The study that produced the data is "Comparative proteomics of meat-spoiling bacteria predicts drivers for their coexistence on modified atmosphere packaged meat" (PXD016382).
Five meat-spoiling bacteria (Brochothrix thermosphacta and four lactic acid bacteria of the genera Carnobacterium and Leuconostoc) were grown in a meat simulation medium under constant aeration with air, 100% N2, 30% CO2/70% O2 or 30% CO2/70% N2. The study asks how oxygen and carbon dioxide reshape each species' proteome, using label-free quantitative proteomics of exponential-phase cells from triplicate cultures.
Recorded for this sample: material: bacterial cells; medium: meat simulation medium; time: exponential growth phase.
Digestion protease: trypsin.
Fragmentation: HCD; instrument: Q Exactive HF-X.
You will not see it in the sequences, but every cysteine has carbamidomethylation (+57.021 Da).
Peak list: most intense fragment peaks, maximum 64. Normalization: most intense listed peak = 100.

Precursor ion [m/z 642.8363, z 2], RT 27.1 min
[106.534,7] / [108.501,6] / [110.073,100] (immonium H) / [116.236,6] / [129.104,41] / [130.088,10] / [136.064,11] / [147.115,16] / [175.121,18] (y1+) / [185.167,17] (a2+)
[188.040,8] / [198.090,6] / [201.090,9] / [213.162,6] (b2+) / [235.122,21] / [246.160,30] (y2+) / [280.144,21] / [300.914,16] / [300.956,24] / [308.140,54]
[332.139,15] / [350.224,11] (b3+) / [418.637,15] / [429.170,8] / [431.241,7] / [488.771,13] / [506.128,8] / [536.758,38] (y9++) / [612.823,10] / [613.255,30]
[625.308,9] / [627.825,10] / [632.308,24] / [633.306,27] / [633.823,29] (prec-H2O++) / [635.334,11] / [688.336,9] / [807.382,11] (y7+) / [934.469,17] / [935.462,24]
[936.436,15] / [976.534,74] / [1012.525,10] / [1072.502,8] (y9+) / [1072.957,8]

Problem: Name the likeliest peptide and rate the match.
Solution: VIHQNGFQDAR, high

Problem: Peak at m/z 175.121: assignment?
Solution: m/z 175.121 = y1+; the last residue (R), charge 1+.

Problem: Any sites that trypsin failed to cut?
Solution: There are none.

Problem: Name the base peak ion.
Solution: That peak, m/z 110.073, is immonium H: the immonium ion of histidine.

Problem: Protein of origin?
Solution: Crp/Fnr family transcriptional regulator (CNY62_03415, A0A1D2L2V5, Brochothrix thermosphacta), residues 125 to 135 (not unique: other genes encoding it, 1).